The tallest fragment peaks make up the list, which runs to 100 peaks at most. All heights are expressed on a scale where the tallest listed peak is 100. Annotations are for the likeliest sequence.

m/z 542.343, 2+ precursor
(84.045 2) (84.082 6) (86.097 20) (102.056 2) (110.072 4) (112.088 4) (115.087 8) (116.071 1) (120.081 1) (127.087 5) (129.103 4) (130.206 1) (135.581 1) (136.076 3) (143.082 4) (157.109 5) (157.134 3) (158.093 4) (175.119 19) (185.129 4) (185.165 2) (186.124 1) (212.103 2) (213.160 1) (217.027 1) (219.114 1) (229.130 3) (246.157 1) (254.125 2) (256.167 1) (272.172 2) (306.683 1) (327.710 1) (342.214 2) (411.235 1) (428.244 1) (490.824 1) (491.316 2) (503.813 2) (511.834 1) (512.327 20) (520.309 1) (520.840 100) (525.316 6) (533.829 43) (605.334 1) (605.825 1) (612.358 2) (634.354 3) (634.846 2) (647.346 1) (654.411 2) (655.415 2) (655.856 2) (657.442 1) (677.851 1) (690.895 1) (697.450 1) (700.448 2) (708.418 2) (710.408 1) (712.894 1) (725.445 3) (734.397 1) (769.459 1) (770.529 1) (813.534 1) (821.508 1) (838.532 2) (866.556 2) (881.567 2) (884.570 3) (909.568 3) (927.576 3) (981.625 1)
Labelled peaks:
m/z 175.119: y1 +R
m/z 246.157: y2 +A
m/z 700.448: y6
m/z 813.534: y7 +I
m/z 927.576: y8 +N
m/z 612.358: b5
m/z 306.683: b5^2
m/z 725.445: b6 +I
m/z 838.532: b7 +L
m/z 909.568: b8 +A
m/z 157.109: y1-18
m/z 158.093: y1-17
m/z 229.130: y2-17
m/z 342.214: y3-17
m/z 254.125: b2-17
m/z 708.418: b6-17
m/z 821.508: b7-17
m/z 697.450: a6
m/z 881.567: a8
m/z 533.829: prec-17^2
m/z 86.097: imm L/I
m/z 112.088: imm R-17
Plausible peptides:
1. RNIGK[+43.0058]ILAR (90%)
Formula: C46H86N18O12; Cleavages seen: 7 of 8; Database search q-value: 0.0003; Taxon: Methanococcus maripaludis; Precursor neutral mass: 1082.671 Da; Residues whose order the peaks leave open: G4-K5

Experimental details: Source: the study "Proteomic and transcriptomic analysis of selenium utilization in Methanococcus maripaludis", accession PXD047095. Sampled organism(s): Methanococcus maripaludis. Sample details: strain: JJ (DSM 2067); genome: CP026606; material: cells; medium: McSe medium. Cleavage enzyme: trypsin. How were the spectra acquired? On Q Exactive, using HCD.